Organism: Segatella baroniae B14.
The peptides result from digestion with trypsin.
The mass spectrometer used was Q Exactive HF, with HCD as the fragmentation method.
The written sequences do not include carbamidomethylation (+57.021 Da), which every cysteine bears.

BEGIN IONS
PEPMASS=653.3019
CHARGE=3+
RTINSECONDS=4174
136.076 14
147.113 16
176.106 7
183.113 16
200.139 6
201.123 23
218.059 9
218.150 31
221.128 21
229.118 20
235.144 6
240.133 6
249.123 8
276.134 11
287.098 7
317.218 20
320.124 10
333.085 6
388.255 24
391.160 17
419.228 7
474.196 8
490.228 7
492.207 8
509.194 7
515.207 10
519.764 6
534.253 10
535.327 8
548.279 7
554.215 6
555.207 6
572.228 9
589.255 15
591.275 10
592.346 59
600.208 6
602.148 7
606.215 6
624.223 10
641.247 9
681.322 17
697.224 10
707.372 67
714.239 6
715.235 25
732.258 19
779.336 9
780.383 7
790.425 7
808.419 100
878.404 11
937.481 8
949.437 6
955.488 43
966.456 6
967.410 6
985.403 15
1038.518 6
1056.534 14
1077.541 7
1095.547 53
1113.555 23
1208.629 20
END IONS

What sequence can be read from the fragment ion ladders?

The precursor at m/z 653.3019 with charge 3+ has a neutral mass of 1956.884 Da.

The y ions, taken from the C-terminus, build up from water plus a proton (19.018):
y1 147.113: +128.095 = K
y2 218.150: +71.037 = A
y3 317.218: +99.068 = V
y4 388.255: +71.037 = A
y5 535.327: +147.072 = F
y6 592.346: +57.019 = G
y7 707.372: +115.026 = D
y8 808.419: +101.047 = T
y9 955.488: +147.069 = F
y10 1056.534: +101.046 = T
y11 1113.555: +57.021 = G
MH+ - last y ion: 844.34 = an unresolved gap

b series | from N-terminus | start H+ (1.007):
b2 229.118: +228.111 = a gap that may be D + L/I, or E + V, or M + P (this step gives no order)
b ion 515.207: +286.089 = an unresolved gap
b ion 572.228: +57.021 = G
b ion 732.258: +160.030 = C(+57.02)

b 732.258 plus y 1113.555 differs from the neutral mass plus two protons by 113.09 = L/I

Putting the steps together: <228.111><286.089>GCLGTFTDGFAVAK. This is not a full sequence. L stands for leucine or isoleucine, which have the same mass.

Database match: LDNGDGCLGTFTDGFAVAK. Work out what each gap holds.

228.111 = LD (calculated 228.111)
286.089 = NGD (calculated 286.091)
Its calculated mass is 1956.889 Da, and the precursor gives 1956.884.

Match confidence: confident, 99%
Assigned peaks:
- 808.419: y8
- 707.372: y7
- 592.346: y6
- 1095.547: y11-H2O
- 955.488: y9
- 218.150: y2
- 715.235: b7-NH3
- 388.255: y4
- 1113.555: y11
- 201.123: a2
- 221.128: TF-CO internal
- 229.118: b2
- 317.218: y3
- 1208.629: y12-H2O
- 732.258: b7
- 391.160: DGFA internal
- 147.113: y1
- 985.403: b10-H2O
- 1056.534: y10
- 276.134: GFA internal
- 320.124: DGF internal
- 515.207: b5
- 572.228: b6
- 218.059: GC internal
- 937.481: y9-H2O
- 249.123: TF internal
- 535.327: y5
- 419.228: LGTF internal
- 548.279: y11-H2O++
- 287.098: DNG internal
- 519.764: y10-H2O++
- 554.215: b6-H2O
- 333.085: DGC internal
- 200.139: y2-H2O
- 1038.518: y10-H2O
- 555.207: b6-NH3